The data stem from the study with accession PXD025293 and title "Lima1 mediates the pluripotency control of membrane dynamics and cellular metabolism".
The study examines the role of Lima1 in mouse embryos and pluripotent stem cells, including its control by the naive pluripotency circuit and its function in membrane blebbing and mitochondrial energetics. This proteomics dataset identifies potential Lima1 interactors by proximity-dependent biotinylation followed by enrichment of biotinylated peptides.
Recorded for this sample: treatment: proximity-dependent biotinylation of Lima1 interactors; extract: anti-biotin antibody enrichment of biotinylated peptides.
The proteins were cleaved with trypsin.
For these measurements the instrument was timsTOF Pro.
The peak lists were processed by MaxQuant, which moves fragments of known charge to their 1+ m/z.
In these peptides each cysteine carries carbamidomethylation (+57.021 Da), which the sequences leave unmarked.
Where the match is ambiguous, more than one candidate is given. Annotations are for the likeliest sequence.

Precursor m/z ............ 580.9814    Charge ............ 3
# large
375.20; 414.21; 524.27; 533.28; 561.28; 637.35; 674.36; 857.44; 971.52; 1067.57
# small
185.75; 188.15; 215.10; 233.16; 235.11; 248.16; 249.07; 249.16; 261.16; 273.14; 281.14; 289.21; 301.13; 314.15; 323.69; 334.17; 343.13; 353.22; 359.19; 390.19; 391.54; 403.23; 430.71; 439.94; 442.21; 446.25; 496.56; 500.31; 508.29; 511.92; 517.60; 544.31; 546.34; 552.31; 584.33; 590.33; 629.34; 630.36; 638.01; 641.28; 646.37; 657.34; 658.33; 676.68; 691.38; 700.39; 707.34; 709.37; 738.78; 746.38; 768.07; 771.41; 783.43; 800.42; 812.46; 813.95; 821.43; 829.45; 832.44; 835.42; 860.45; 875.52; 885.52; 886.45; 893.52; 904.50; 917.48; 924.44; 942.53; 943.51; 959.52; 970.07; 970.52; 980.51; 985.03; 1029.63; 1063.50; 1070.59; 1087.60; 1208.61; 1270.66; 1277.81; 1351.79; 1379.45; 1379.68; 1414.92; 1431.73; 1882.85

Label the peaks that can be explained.
mz,ion
248.16,y2 +TK
524.27,y4 +FE
637.35,y5 +I
800.42,y6 +Y
857.44,y7 +G
970.52,y8 +L
1067.57,y9 +P
261.16,b2 +FL
375.20,b3 +N
561.28,b4 +W
674.36,b5 +I
771.41,b6 +P
359.19,y3-H2O
657.34,b5-NH3
233.16,a2
646.37,a5
301.13,internal NW
334.17,internal LGY
414.21,internal LNW
544.31,internal PLGYI
691.38,internal PLGYIF

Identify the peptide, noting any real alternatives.
FLNWIPLGYIFETK (99%)

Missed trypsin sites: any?
It has none.

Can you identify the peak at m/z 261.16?
The annotation at m/z 261.16 is b2, which stands for the first 2 residues (FL), charge 1+.